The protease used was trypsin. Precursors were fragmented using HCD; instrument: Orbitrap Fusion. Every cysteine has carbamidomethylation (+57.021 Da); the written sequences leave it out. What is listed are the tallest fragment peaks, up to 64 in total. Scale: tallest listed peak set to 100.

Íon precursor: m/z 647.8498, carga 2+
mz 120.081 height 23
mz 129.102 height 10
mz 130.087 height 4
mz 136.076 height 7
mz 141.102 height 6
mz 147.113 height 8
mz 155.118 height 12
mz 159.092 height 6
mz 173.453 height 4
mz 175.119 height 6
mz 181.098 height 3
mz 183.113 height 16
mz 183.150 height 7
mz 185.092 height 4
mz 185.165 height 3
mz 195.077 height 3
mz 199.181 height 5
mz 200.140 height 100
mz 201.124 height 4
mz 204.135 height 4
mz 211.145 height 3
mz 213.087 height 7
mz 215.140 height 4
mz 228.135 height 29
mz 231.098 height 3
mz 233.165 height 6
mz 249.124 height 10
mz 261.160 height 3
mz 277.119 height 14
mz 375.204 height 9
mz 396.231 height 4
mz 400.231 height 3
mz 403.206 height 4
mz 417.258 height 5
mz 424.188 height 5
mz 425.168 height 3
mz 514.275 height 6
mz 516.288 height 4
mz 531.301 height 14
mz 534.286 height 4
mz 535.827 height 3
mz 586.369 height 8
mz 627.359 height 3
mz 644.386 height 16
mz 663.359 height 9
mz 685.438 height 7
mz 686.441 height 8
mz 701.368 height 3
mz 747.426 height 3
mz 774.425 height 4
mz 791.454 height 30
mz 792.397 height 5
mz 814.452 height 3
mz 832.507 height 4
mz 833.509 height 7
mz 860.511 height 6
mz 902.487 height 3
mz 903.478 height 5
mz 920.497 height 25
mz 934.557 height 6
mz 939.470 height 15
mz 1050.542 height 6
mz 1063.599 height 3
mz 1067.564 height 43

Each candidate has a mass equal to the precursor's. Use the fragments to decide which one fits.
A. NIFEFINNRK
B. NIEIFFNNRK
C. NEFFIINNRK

Candidate A: NIFEFINNRK.

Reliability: 0.99
Fragment annotation: 147.113 [y1]; 417.258 [y3]; 531.301 [y4]; 644.386 [y5]; 791.454 [y6]; 396.231 [y6 2+]; 920.497 [y7]; 1067.564 [y8]; 534.286 [y8 2+]; 228.135 [b2]; 375.204 [b3]; 129.102 [y1-H2O]; 130.087 [y1-NH3]; 400.231 [y3-NH3]; 514.275 [y4-NH3]; 627.359 [y5-NH3]; 774.425 [y6-NH3]; 902.487 [y7-H2O]; 903.478 [y7-NH3]; 1050.542 [y8-NH3]; 200.140 [a2]; 233.165 [int. IF-CO]; 249.124 [int. FE-CO]; 261.160 [int. IF]; 277.119 [int. FE]; 424.188 [int. FEF]; 120.081 [imm(F)]